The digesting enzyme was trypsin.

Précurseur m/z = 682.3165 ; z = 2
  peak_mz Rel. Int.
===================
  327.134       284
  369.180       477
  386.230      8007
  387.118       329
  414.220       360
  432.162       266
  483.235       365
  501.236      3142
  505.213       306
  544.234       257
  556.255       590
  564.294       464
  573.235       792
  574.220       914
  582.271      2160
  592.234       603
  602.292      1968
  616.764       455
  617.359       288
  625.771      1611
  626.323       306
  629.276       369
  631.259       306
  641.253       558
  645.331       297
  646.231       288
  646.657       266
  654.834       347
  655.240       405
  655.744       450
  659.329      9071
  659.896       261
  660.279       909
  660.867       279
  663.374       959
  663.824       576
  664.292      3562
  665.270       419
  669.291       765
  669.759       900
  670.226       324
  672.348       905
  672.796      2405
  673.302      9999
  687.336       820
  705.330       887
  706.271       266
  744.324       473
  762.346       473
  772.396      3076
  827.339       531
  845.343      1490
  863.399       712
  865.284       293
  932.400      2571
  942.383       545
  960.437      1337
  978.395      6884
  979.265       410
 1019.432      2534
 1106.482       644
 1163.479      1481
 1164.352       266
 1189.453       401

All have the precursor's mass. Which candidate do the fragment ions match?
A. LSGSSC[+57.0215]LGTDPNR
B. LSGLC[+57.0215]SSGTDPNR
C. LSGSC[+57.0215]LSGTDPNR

A, peptide LSGSSC[+57.0215]LGTDPNR.

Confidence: 0.99
Fragment ions:
* 327.13 = internal-DPN
* 369.18 = y3-NH3
* 386.23 = y3
* 483.24 = y4-H2O
* 501.24 = y4
* 573.24 = y11-H2O 2+
* 574.22 = b6-H2O
* 582.27 = y11 2+
* 592.23 = b6
* 602.29 = y5
* 616.76 = y12-H2O 2+
* 625.77 = y12 2+
* 659.33 = y6
* 673.30 = prec-H2O 2+
* 687.34 = b7-H2O
* 705.33 = b7
* 744.32 = b8-H2O
* 762.35 = b8
* 772.40 = y7
* 863.40 = b9
* 932.40 = y8
* 960.44 = b10-H2O
* 978.40 = b10
* 1019.43 = y9
* 1106.48 = y10
* 1163.48 = y11